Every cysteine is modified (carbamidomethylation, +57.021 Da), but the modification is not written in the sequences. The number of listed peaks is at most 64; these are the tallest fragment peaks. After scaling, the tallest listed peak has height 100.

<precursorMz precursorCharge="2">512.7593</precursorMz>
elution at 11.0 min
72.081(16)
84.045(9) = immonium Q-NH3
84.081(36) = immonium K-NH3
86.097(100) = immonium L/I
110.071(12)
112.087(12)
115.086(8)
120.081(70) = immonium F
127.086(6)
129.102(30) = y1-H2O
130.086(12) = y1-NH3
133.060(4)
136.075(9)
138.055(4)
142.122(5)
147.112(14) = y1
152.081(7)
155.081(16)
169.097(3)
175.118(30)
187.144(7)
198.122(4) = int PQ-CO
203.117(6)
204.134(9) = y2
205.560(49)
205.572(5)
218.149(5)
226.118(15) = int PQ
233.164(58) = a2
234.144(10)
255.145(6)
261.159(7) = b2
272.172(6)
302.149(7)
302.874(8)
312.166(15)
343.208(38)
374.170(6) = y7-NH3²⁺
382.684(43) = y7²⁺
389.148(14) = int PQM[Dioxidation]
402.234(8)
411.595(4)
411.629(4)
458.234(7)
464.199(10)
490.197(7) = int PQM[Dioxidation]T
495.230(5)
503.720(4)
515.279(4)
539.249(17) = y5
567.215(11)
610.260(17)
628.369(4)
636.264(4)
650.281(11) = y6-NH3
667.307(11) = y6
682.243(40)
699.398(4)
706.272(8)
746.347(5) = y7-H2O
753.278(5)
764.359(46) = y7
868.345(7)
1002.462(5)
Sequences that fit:
1. FIPQM[Dioxidation]TAGK 85%
2. anything else 15%
PTMs: dioxidation on M5
Elemental formula: C45H73N11O14S
Calculated monoisotopic mass: 1023.5059 Da
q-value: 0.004
Order not fixed by the main ion series: F1-I2, M5-A7

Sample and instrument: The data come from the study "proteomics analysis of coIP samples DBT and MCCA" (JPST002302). Source species: Mus musculus. Recorded for this sample: genotype: wild type; treatment: IgG control pull-down. Digested with trypsin. Spectra from Q Exactive, fragmentation method HCD.